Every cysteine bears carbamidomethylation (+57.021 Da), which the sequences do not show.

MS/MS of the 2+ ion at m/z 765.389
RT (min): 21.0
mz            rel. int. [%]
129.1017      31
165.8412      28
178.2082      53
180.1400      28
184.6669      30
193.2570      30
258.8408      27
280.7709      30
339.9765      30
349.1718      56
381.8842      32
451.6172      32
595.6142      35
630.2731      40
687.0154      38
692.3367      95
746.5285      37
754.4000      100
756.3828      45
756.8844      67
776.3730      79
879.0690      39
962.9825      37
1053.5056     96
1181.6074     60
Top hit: WNRPTVPSDKSDK, probability 90%
Modified residues: none; Monoisotopic mass: 1528.7634 Da; Matched intensity: 57%; Bond coverage: 4 of 12; Protein match: VWFA domain-containing protein (Fjoh_2058, A5FI82); Position in protein: 617-629; Residues whose order the peaks leave open: W1-V6, P7-D9, S11-D12
Interpreted peaks:
129.1017 → y1-H2O
349.1718 → y3
630.2731 → int. PSDKSD
692.3367 → b12²⁺
754.4000 → b6
756.3828 → prec-H2O²⁺
756.8844 → prec-H2O²⁺ M+1
776.3730 → y7
1053.5056 → b9
1181.6074 → b10

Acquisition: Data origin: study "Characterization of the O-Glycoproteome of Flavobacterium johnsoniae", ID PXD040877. Taxon: Flavobacterium johnsoniae UW101. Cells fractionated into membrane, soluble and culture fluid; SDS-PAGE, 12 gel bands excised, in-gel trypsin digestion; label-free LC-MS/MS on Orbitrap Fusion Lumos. The digestion used trypsin. The peptides were measured on Orbitrap Fusion Lumos.